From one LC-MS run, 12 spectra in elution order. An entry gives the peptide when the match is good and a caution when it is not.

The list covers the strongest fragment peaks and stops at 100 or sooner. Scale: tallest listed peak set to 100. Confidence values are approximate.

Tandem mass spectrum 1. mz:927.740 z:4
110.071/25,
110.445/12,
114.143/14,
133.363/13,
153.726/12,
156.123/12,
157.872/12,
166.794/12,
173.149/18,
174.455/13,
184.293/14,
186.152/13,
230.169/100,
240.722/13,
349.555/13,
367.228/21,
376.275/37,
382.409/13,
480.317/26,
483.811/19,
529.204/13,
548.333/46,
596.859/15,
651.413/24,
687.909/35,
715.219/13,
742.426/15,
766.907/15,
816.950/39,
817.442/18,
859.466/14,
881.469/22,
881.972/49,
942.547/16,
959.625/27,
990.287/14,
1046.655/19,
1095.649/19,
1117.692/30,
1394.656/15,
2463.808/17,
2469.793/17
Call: (+229.16)-HIK(+229.16)EEPLS(+79.97)EEEPC(+57.02)TSTAIASPEK(+229.16)K(+229.16) selected as M+1 (prob. 0.98)
Intensity explained: 63% | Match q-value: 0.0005
Assigned peaks: 110.071 Imm-H, 230.169 intact tag, 349.555 y5(3+), 367.228 b1, 376.275 y1, 480.317 b2, 483.811 b4(2+), 548.333 b5(2+), 596.859 b6(2+), 651.413 y8(2+), 687.909 b8-H3PO4(2+), 816.950 b10-H3PO4(2+), 881.469 b11-H3PO4(2+), 881.972 b11-H3PO4(2+) 13C, 959.625 y4, 1046.655 y5, 1095.649 b5, 1117.692 y6

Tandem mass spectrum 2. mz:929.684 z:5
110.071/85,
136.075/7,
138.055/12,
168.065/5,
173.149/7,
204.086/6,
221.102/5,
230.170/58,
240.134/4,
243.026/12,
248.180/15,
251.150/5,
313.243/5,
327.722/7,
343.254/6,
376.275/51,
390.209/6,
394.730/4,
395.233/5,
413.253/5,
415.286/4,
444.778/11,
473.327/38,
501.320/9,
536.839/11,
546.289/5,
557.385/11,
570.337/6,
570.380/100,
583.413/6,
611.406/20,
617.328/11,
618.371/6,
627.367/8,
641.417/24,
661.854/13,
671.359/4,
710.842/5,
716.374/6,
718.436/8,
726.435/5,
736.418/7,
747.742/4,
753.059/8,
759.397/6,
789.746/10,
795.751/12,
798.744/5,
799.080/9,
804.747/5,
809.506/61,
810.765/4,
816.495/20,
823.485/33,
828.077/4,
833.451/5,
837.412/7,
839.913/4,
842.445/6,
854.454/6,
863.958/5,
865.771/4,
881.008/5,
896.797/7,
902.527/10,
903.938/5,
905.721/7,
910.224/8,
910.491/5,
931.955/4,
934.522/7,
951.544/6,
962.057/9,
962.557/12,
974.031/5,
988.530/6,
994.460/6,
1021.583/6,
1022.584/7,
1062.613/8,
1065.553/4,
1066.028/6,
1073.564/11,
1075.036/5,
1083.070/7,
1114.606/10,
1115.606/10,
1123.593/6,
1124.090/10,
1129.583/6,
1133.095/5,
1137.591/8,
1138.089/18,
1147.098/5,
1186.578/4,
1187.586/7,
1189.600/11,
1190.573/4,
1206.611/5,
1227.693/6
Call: (+229.16)-LS(+79.97)RGS(+79.97)IDREDGSLQGPIGNQHIYQPVGK(+229.16)PDPAAPPK(+229.16) selected as M+2 (prob. 0.60); (+229.16)-LS(+79.97)RGSIDREDGS(+79.97)LQGPIGNQHIYQPVGK(+229.16)PDPAAPPK(+229.16) selected as M+2 (prob. 0.15); (+229.16)-LSRGS(+79.97)IDREDGS(+79.97)LQGPIGNQHIYQPVGK(+229.16)PDPAAPPK(+229.16) selected as M+2 (prob. 0.05)
Assigned peaks for the first candidate: 110.071 Imm-H, 136.075 Imm-Y, 230.170 intact tag, 240.134 int PAA, 343.254 b1, 376.275 y1, 473.327 y2, 570.380 y3, 611.406 int PVGK(+229.16), 627.367 int GK(+229.16)PD, 641.417 y4, 710.842 b10-H3PO4(2+), 718.436 y10(2+), 809.506 y6, 816.495 y12(2+), 823.485 int PVGK(+229.16)PD, 931.955 b15-H3PO4(2+), 962.057 y14(2+), 962.557 y14(2+) 13C, 1021.583 y8, 1022.584 y8 13C, 1123.593 y28(3+), 1186.578 b20-H3PO4(2+), 1227.693 y19-H2O(2+)

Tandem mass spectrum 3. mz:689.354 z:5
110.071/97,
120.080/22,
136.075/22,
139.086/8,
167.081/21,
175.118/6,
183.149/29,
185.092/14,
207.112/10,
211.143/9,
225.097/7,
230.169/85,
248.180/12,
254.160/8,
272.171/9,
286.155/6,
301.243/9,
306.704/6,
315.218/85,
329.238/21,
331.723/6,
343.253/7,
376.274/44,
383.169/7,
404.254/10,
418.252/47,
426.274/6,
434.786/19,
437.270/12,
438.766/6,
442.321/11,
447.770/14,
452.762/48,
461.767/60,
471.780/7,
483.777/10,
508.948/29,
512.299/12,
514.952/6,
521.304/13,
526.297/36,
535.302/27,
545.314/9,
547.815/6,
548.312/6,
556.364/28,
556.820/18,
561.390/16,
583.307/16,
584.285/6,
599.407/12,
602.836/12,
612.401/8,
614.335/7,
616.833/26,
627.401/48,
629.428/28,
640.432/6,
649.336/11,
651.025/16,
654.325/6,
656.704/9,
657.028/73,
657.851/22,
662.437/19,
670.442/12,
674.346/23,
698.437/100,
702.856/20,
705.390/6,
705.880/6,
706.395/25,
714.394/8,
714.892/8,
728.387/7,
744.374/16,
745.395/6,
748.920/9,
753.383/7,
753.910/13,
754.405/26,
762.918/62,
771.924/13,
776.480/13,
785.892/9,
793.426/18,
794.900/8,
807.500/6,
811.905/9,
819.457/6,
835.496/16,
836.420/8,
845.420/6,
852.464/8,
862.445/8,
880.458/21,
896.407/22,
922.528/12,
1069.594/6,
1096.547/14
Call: (+229.16)-VINAAHSFYN(+0.98)GTTTLPISDEDRT(+79.97)PRK(+229.16) (prob. 0.90)
Intensity explained: 65%
Assigned peaks: 110.071 Imm-H, 120.080 Imm-F, 136.075 Imm-Y, 183.149 int LP-CO, 211.143 int LP, 225.097 int HS, 230.169 intact tag, 254.160 int PR, 301.243 a1, 306.704 y3-NH3(2+), 315.218 y3(2+), 329.238 b1, 376.274 y1, 418.252 b6(2+), 434.786 y5-H3PO4(2+), 442.321 b2, 452.762 b7-H2O(2+), 461.767 b7(2+), 483.777 y5(2+), 526.297 b8-H2O(2+), 535.302 b8(2+), 556.364 b3, 556.820 y7-H3PO4(2+), 599.407 a4, 612.401 y3-NH3, 614.335 y8-H3PO4(2+), 616.833 b9(2+), 627.401 b4, 629.428 y3, 657.851 y9-H3PO4(2+), 670.442 a5, 674.346 b10(2+), 698.437 b5, 702.856 b11(2+), 714.394 y10-H3PO4(2+), 714.892 y10-H3PO4(2+) 13C, 744.374 b12-H2O(2+), 753.383 b12(2+), 762.918 y11-H3PO4(2+), 794.900 b13-H2O(2+), 807.500 a6, 811.905 y11(2+), 819.457 y12-H3PO4(2+), 835.496 b6, 845.420 b14-H2O(2+), 922.528 b7, 1069.594 b8

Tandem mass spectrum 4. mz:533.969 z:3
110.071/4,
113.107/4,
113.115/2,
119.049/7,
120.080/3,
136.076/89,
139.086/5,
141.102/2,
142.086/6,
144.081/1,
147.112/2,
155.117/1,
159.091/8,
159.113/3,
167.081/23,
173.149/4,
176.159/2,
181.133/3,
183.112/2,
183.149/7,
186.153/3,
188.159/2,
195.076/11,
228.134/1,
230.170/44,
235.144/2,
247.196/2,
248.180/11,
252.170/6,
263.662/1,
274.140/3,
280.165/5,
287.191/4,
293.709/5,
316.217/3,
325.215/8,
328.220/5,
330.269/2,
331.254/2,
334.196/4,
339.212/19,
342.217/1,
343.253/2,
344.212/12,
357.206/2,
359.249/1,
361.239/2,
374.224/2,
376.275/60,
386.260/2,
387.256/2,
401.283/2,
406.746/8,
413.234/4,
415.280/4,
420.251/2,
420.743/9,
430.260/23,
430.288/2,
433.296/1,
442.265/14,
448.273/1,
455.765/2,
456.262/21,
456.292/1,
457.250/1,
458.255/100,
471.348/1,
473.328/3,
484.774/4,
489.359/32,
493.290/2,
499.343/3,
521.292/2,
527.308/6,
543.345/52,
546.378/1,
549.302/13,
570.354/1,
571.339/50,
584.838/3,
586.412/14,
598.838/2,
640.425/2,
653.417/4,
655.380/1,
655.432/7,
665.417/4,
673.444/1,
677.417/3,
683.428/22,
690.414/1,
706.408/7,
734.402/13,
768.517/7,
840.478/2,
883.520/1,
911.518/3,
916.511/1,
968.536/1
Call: (+229.16)-GGNIYIS(+79.97)PLK(+229.16) (prob. 0.99)
Intensity explained: 61% | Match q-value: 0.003 | Peptide ends: one end was not made by the enzyme
Assigned peaks: 136.076 Imm-Y, 228.134 int NI, 230.170 intact tag, 287.191 b1, 293.709 y3(2+), 316.217 a2, 328.220 y4-H3PO4(2+), 344.212 b2, 359.249 y1-NH3, 376.275 y1, 430.260 a3, 458.255 b3, 471.348 y2-H2O, 489.359 y2, 543.345 a4, 571.339 b4, 586.412 y3, 655.432 y4-H3PO4, 706.408 a5, 734.402 b5, 768.517 y5-H3PO4, 916.511 b7-H3PO4

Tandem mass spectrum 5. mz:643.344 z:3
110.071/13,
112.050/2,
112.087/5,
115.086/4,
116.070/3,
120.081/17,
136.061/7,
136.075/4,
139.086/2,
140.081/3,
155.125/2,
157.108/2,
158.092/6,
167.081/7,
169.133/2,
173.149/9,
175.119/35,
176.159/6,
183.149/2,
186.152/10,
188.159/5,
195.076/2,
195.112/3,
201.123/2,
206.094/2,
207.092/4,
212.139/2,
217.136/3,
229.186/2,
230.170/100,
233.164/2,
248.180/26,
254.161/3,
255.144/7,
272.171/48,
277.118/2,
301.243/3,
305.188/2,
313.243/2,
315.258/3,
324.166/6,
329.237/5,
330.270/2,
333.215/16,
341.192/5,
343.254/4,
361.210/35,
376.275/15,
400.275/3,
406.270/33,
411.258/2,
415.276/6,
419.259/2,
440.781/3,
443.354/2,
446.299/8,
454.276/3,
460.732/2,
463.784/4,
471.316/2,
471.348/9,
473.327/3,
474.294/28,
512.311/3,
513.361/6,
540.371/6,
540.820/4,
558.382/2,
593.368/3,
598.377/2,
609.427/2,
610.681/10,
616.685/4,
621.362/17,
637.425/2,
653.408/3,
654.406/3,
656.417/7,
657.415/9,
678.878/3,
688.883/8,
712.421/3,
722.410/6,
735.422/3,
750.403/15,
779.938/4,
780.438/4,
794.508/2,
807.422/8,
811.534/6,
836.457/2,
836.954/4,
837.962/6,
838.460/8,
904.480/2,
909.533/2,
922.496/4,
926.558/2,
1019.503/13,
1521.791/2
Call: (+229.16)-MIFEGPN(+0.98)K(+229.16)LS(+79.97)PR (prob. 0.90)
Intensity explained: 64%
Assigned peaks: 112.087 Imm-R-NH3, 120.081 Imm-F, 157.108 y1-H2O, 158.092 y1-NH3, 175.119 y1, 230.170 intact tag, 254.161 y2-H2O, 255.144 y2-NH3, 272.171 y2, 277.118 int FE, 333.215 a1, 341.192 y3-H3PO4, 361.210 b1, 406.270 y5-H3PO4(2+), 443.354 int K(+229.16)L-CO, 446.299 a2, 454.276 y4-H3PO4, 463.784 y6-H3PO4(2+), 471.348 int K(+229.16)L, 474.294 b2, 512.311 y7-H3PO4(2+), 540.820 y8-H3PO4(2+), 593.368 a3, 610.681 p-H3PO4(3+), 621.362 b3, 678.878 y10-H3PO4(2+), 688.883 b8(2+), 722.410 a4, 735.422 y11-H3PO4(2+), 750.403 b4, 779.938 b10-H3PO4(2+), 780.438 b10-H3PO4(2+) 13C, 807.422 b5, 811.534 y5-H3PO4, 904.480 b6, 926.558 y6-H3PO4, 1019.503 b7

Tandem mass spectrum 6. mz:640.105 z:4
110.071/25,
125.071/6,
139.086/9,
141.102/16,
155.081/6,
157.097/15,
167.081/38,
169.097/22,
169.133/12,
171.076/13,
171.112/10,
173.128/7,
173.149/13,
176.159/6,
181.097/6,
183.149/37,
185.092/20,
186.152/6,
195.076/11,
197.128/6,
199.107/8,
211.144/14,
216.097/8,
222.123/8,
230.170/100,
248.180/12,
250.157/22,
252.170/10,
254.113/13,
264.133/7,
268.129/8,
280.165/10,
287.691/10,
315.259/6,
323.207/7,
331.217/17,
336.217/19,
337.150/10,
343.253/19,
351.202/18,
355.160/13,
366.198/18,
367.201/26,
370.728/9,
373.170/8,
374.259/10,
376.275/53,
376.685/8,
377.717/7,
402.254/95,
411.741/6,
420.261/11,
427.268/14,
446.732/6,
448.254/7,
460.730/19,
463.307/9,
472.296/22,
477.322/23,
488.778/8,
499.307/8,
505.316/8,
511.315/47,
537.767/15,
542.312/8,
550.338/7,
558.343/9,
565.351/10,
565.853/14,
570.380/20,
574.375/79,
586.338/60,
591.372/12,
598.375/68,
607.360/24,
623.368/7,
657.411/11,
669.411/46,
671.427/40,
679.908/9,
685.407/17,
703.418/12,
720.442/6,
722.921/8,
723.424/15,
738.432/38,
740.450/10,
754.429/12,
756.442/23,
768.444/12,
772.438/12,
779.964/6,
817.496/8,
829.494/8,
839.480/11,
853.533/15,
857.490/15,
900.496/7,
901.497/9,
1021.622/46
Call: (+229.16)-LENVSQLSLDK(+229.16)S(+79.97)PTEK(+229.16) selected as M+2 (prob. 0.85)
Intensity explained: 23% | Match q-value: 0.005
Assigned peaks: 230.170 intact tag, 315.259 a1, 343.253 b1, 376.275 y1, 472.296 b2, 505.316 y2, 558.343 a3, 565.351 y6-H3PO4(2+), 565.853 y6-H3PO4(2+) 13C, 586.338 b3, 657.411 a4, 685.407 b4, 703.418 y4, 722.921 y9-H3PO4(2+), 723.424 y9-H3PO4(2+) 13C, 754.429 b5-H2O, 772.438 b5, 900.496 b6, 901.497 b6 13C

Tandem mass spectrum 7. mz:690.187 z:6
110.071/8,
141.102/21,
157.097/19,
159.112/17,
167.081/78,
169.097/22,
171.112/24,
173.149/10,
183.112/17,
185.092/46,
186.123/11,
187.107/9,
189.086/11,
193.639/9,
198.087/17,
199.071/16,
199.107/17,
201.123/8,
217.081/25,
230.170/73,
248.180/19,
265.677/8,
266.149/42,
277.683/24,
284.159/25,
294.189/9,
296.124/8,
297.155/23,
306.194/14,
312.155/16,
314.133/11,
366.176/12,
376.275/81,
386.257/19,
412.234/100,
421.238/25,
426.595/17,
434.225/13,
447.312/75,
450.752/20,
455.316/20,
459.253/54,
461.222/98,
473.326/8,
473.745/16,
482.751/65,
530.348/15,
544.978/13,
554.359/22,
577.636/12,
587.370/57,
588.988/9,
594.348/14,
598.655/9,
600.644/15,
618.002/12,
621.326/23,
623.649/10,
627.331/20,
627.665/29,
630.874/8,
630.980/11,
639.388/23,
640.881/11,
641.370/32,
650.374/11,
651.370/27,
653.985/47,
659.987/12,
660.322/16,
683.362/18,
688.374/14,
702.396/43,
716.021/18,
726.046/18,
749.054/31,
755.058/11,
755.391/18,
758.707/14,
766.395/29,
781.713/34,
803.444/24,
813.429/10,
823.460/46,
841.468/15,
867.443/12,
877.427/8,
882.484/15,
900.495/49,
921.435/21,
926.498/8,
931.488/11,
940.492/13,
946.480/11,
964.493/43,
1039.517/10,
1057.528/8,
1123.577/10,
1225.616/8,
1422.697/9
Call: (+229.16)-RVS(+79.97)GPDPK(+229.16)PGSNC(+57.02)SPAQSVLSEVPSVPTN(+0.98)GM(+15.99)AK(+229.16) selected as M+1 (prob. 0.90)
Intensity explained: 56%
Assigned peaks: 193.639 b1(2+), 230.170 intact tag, 266.149 int VPS-H2O, 277.683 b3-H3PO4(2+), 284.159 int VPS, 296.124 int PTN(+0.98)-H2O, 297.155 int PAQ, 306.194 b4-H3PO4(2+), 314.133 int PTN(+0.98), 376.275 y1, 412.234 b6-H3PO4(2+), 434.225 y6(2+), 447.312 y2, 450.752 y7-CH4SO(2+), 459.253 b8(3+), 461.222 b6(2+), 473.745 y7-H2O(2+), 482.751 y7(2+), 530.348 y3-CH4SO, 554.359 b3-H3PO4, 577.636 b12(3+), 587.370 y4-CH4SO, 594.348 y3, 630.980 b13(3+), 639.388 b8-H3PO4(2+), 651.370 y4, 659.987 b14(3+), 660.322 b14(3+) 13C, 688.374 b8(2+), 702.396 y5-CH4SO, 716.021 b16(3+), 758.707 b17(3+), 766.395 y5, 803.444 y6-CH4SO, 823.460 b6-H3PO4, 867.443 y6, 900.495 y7-CH4SO, 921.435 b6, 931.488 y16(2+), 940.492 b14-H3PO4(2+), 946.480 y7-H2O, 964.493 y7

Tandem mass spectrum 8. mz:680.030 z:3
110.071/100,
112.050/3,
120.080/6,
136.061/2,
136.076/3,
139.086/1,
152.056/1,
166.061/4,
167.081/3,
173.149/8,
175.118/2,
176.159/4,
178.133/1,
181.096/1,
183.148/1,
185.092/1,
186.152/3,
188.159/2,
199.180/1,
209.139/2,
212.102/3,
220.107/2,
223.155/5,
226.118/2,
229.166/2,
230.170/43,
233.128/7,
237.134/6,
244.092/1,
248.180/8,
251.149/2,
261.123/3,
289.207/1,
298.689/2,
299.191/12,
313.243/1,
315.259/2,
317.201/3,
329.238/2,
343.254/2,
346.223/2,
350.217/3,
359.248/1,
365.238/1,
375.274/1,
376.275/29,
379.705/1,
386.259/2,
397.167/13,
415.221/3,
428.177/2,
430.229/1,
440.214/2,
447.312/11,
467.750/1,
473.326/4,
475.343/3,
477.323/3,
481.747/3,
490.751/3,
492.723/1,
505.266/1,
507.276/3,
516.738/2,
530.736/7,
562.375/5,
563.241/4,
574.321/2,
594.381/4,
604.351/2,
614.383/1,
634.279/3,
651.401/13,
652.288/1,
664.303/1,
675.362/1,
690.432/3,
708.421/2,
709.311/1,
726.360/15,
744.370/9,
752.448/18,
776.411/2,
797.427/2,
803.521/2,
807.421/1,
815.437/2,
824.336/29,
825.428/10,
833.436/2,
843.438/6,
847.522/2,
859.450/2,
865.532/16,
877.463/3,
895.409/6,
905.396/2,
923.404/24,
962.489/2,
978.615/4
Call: (+229.16)-S(+79.97)PSAGDVHILTGFAK(+229.16) (prob. 0.99)
Intensity explained: 69% | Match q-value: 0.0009
Assigned peaks: 110.071 Imm-H, 120.080 Imm-F, 167.081 int PS-H2O, 185.092 int PS, 209.139 int VH-CO, 223.155 int HI-CO, 230.170 intact tag, 237.134 int VH, 244.092 int AGD, 251.149 int HI, 350.217 int VHI, 359.248 y1-NH3, 376.275 y1, 397.167 b1, 428.177 int PSAGD, 447.312 y2, 481.747 b8-H3PO4(2+), 530.736 b8(2+), 563.241 b3-H2O, 594.381 y3, 634.279 b4-H2O, 651.401 y4, 652.288 b4, 709.311 b5, 726.360 b6-H3PO4, 752.448 y5, 824.336 b6, 825.428 b7-H3PO4, 847.522 y6-H2O, 865.532 y6, 895.409 a7, 905.396 b7-H2O, 923.404 b7, 962.489 b8-H3PO4, 978.615 y7

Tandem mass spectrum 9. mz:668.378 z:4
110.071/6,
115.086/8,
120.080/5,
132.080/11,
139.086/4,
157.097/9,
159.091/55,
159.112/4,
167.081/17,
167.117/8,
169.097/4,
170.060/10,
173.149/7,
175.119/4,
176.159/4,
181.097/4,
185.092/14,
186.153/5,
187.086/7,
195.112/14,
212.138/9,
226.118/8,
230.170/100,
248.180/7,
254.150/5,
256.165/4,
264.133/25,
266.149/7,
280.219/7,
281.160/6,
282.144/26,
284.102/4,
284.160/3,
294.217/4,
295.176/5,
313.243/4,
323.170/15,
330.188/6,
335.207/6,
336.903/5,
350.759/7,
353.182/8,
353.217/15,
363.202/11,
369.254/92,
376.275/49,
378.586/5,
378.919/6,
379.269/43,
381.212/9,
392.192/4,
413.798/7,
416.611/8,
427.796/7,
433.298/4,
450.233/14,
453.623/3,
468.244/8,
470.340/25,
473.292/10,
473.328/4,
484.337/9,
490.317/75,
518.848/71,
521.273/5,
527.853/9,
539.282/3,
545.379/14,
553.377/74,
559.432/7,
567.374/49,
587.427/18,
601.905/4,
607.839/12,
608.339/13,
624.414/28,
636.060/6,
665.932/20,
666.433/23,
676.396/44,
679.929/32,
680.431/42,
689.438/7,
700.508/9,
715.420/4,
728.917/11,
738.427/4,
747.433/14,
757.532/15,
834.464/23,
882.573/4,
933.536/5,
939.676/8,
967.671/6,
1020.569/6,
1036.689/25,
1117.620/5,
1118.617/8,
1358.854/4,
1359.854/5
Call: (+229.16)-K(+229.16)LGPIS(+79.97)PPQPPSVSAWNK(+229.16) (prob. 0.99)
Intensity explained: 63% | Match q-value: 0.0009
Assigned peaks: 157.097 int PS-CO, 159.091 Imm-W, 167.081 int PS-H2O, 167.117 int PP-CO, 185.092 int PS, 195.112 int PP, 226.118 int PQ, 230.170 intact tag, 264.133 int PPS-H2O, 266.149 int PSV-H2O, 282.144 int PPS, 284.160 int PSV, 294.217 b1(2+), 323.170 int PPQ, 330.188 y3-NH3(2+), 350.759 b2(2+), 376.275 y1, 379.269 b3(2+), 381.212 int PPSV, 427.796 b4(2+), 468.244 int PPSVS, 473.292 y2-NH3, 484.337 b5(2+), 490.317 y2, 518.848 b6-H3PO4(2+), 539.282 int PPSVSA, 559.432 a1, 567.374 b7-H3PO4(2+), 587.427 b1, 607.839 y9(2+), 608.339 y9(2+) 13C, 676.396 y3, 679.929 b9-H3PO4(2+), 680.431 b9-H3PO4(2+) 13C, 700.508 b2, 728.917 b9(2+), 747.433 y4, 757.532 b3, 834.464 y5, 933.536 y6, 939.676 a5, 967.671 b5, 1020.569 y7, 1036.689 b6-H3PO4, 1117.620 y8, 1358.854 b9-H3PO4, 1359.854 b9-H3PO4 13C

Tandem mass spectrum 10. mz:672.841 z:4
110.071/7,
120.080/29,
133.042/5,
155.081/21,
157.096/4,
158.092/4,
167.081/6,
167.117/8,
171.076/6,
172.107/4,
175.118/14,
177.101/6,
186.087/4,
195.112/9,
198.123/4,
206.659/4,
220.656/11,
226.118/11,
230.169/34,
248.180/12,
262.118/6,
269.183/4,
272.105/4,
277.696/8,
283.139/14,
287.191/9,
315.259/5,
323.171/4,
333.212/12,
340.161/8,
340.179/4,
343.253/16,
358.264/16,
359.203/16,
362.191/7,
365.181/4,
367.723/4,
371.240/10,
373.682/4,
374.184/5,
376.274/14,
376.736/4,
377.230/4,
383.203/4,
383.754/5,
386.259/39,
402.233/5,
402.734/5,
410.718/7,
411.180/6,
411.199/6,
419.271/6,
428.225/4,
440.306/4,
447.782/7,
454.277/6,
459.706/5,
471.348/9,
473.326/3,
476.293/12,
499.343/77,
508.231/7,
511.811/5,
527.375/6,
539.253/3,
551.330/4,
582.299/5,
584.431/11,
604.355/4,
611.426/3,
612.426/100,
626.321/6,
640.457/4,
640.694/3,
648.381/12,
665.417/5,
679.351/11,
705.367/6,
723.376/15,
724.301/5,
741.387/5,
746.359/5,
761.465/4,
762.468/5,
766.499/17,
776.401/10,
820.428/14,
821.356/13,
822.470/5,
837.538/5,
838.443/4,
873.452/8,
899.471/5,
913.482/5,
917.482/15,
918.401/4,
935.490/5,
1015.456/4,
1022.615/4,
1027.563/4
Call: (+229.16)-GVLLPGAGGAAGFGMTSPPPPTS(+79.97)PSR (prob. 0.95)
Intensity explained: 61% | Peptide ends: one end was not made by the enzyme
Assigned peaks: 120.080 Imm-F, 155.081 int PG, 158.092 y1-NH3, 167.117 int PP-CO, 175.118 y1, 186.087 int GAG, 195.112 int PP, 226.118 int PGA, 230.169 intact tag, 262.118 int GFG, 283.139 int PGAG, 287.191 b1, 340.161 int PGAGG, 358.264 a2, 359.203 y3, 362.191 y7-H3PO4(2+), 386.259 b2, 410.718 y8-H3PO4(2+), 411.180 y7(2+), 411.199 int PGAGGA, 428.225 y4-H3PO4, 459.706 y8(2+), 471.348 a3, 499.343 b3, 508.231 y9(2+), 584.431 a4, 612.426 b4, 626.321 y6-H3PO4, 723.376 y7-H3PO4, 724.301 y6, 766.499 b6, 820.428 y8-H3PO4, 821.356 y7, 837.538 b7, 917.482 y9-H3PO4, 918.401 y8, 1015.456 y9, 1022.615 b10

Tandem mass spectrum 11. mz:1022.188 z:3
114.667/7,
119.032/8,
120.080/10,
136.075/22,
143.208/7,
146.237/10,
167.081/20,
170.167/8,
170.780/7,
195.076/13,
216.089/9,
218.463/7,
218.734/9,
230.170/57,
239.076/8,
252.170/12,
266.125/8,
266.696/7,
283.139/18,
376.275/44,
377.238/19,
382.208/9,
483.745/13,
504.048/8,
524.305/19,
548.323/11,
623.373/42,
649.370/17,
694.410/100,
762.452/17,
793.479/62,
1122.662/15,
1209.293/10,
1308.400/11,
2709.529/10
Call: (+229.16)-FFVAVPGQVIS(+79.97)PQSSSSGTDLTGDK(+229.16) selected as M+2 (prob. 0.40); (+229.16)-FFVAVPGQVISPQSSS(+79.97)SGTDLTGDK(+229.16) selected as M+2 (prob. 0.10); (+229.16)-FFVAVPGQVISPQSSSS(+79.97)GTDLTGDK(+229.16) selected as M+2 (prob. 0.10); (+229.16)-FFVAVPGQVISPQSS(+79.97)SSGTDLTGDK(+229.16) selected as M+2 (prob. 0.10)
Assigned peaks for the first candidate: 120.080 Imm-F, 230.170 intact tag, 283.139 int PGQ, 376.275 y1, 377.238 b1, 382.208 int VPGQ, 524.305 b2, 548.323 y3, 623.373 b3, 649.370 y4, 694.410 b4, 762.452 y5, 793.479 b5

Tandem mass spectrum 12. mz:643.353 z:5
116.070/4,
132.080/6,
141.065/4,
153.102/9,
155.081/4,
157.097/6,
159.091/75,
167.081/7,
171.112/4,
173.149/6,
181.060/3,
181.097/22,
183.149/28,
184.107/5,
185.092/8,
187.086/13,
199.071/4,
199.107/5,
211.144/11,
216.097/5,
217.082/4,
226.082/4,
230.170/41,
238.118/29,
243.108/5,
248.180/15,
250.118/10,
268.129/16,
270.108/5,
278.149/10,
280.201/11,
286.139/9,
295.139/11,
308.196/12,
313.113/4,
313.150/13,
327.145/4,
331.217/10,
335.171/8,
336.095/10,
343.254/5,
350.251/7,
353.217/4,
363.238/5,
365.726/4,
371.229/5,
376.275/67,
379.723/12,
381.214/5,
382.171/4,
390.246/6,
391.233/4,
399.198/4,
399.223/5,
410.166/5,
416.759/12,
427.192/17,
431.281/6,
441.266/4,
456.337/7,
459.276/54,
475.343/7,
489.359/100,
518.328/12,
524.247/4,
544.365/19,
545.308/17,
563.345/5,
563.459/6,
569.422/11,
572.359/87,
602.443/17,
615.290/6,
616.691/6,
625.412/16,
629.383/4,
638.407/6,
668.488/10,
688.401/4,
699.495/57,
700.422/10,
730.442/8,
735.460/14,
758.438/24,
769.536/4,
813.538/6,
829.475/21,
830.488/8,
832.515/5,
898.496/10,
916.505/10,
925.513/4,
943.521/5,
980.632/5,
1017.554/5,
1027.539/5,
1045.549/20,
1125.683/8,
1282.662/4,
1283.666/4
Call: (+229.16)-TQLWASEPGT(+79.97)PPLPTSLPSQNPILK(+229.16) selected as M+2 (prob. 0.80); (+229.16)-TQLWASEPGTPPLPTS(+79.97)LPSQNPILK(+229.16) selected as M+2 (prob. 0.10); (+229.16)-TQLWASEPGTPPLPT(+79.97)SLPSQNPILK(+229.16) selected as M+2 (prob. 0.05)
Assigned peaks for the first candidate: 155.081 int PG, 157.097 int PS-CO, 159.091 Imm-W, 167.081 int PS-H2O, 171.112 int PT-CO, 181.097 int PT-H2O, 183.149 int PL-CO, 185.092 int PS, 199.071 int SE-H2O, 199.107 int PT, 211.144 int PL, 216.097 int SQ, 217.082 int SE, 230.170 intact tag, 243.108 int QN, 268.129 int PTS-H2O, 286.139 int PTS, 295.139 int PSQ-H2O, 308.196 int PPL, 313.150 int PSQ, 331.217 b1, 336.095 int PGT(+79.97), 350.251 y4(2+), 376.275 y1, 399.223 int LPTS, 427.192 int PSQN, 431.281 a2, 441.266 b2-H2O, 459.276 b2, 489.359 y2, 524.247 int PSQNP, 544.365 a3, 563.345 y8(2+), 572.359 b3, 602.443 y3, 699.495 y4, 730.442 a4, 758.438 b4, 813.538 y5, 829.475 b5, 898.496 b6-H2O, 916.505 b6, 1017.554 a7, 1027.539 b7-H2O, 1045.549 b7, 1125.683 y8, 1282.662 b10-H3PO4, 1283.666 b10-H3PO4 13C

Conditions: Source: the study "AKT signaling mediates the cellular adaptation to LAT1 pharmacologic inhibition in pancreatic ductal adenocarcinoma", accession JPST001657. Sample organism: Homo sapiens. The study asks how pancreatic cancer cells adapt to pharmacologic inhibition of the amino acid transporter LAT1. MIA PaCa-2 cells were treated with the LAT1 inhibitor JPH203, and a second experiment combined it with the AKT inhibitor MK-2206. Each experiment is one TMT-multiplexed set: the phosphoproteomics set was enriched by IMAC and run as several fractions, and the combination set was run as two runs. The enzyme used for digestion was trypsin. Spectrometer: Q Exactive.